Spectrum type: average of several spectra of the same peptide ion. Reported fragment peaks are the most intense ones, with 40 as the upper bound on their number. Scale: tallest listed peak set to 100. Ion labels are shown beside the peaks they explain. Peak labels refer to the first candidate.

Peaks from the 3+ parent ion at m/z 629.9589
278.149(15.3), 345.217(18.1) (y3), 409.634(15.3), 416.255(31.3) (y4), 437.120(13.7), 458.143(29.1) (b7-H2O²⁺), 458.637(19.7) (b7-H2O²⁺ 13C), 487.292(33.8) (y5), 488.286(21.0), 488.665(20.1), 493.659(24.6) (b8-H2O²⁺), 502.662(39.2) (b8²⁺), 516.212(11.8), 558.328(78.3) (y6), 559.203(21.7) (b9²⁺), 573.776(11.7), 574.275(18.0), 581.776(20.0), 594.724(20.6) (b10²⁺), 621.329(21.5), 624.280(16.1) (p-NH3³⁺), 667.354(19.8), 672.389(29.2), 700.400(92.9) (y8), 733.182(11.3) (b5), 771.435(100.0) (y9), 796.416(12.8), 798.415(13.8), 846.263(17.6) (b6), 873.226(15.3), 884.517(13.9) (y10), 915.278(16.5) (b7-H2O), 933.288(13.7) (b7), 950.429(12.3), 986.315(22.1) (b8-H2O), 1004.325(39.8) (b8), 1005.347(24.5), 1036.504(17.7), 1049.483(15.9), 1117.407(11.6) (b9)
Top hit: C(cam)C(cam)HDC(cam)LSALAAAAAAGIR (99%)
PTMs: carbamidomethylation on C1, carbamidomethylation on C2 and carbamidomethylation on C5 | Formula: C75H126N26O25S3 | Monoisotopic mass: 1886.8550 Da | Cleavages seen: 10 of 17

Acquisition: Taxonomy: Zea mays. Fragmentation was carried out by CID.